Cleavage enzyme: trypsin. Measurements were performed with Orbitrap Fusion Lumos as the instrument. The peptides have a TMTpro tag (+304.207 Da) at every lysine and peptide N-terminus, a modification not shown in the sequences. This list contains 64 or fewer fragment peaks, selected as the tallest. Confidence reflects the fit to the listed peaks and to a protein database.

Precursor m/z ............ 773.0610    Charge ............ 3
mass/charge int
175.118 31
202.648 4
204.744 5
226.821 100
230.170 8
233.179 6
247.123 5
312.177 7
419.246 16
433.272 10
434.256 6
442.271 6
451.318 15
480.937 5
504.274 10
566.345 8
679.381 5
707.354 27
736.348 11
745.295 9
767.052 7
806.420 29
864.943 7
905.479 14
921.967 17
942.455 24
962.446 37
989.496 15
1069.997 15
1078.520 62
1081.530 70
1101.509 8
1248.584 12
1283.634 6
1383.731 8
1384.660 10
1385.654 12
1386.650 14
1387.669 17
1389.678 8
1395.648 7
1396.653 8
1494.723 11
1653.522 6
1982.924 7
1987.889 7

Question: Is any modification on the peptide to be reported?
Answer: No, none to report.

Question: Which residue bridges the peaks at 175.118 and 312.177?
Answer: A residue mass of 137.059, that of histidine (H), matches the observed gap of 137.059.

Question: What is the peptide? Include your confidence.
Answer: ESGEVVFFRPEFNYHR
Match probability: 0.99
Competing matches: none

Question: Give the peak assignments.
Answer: 175.118 y1 | 312.177 y2 | 434.256 b1 | 707.354 b4 | 736.348 y5 | 767.052 precursor-H2O+++ | 806.420 b5 | 864.943 b12++ | 905.479 b6 | 921.967 b13++ | 942.455 y15++ | 962.446 y7 | 1101.509 y8-NH3 | 1248.584 y9-NH3 | 1395.648 y10-NH3 | 1396.653 y10-NH3 iso1 | 1494.723 y11-NH3

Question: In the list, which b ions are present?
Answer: b1, b4, b5, b6, b12 and b13.

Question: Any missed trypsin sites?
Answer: No missed cleavages.

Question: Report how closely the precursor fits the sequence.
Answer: Against the calculated m/z of 773.0610, the error is 0.0 ppm.